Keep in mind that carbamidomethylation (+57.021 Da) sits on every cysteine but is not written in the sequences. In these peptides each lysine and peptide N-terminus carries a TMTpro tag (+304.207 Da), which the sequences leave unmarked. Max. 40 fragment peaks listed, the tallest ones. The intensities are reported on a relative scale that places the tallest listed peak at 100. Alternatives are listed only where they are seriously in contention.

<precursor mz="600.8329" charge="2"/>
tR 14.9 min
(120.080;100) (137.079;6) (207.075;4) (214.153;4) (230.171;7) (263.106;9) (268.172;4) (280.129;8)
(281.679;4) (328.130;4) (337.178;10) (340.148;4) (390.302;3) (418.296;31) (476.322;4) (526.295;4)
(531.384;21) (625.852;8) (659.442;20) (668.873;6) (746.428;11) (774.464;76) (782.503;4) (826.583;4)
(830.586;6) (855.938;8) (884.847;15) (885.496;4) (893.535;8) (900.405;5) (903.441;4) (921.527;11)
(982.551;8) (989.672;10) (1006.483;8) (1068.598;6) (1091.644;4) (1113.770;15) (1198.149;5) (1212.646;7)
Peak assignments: 120.080 = imm(F) | 774.464 = b4 | 418.296 = b1 | 531.384 = b2 | 659.442 = b3 | 921.527 = b5 | 263.106 = y2-NH3 | 280.129 = y2 | 893.535 = a5 | 1068.598 = b6 | 390.302 = a1
Best hit: LLQDFFN
Conf.: high
Other possibilities: none in contention
Modified residues: only the fixed ones
Monoisotopic mass: 1199.6511 Da
Precursor mass error: +0.1 ppm
Backbone bonds with an ion: 6 of 6
Measured neutral mass: 1199.651 Da
Cleavage: one end was not made by the enzyme

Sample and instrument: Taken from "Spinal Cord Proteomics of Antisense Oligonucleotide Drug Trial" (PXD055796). The biological material was derived from Homo sapiens. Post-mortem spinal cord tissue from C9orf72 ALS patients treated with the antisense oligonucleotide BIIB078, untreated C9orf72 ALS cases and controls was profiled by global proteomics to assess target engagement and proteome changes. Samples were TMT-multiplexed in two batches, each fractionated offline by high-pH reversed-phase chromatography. Recorded for this sample: run type: fraction series; material: spinal cord tissue; extract: high-pH reversed-phase peptide fraction; fraction: 06. The digesting enzyme was trypsin. Spectra from Orbitrap Astral, fragmentation method HCD.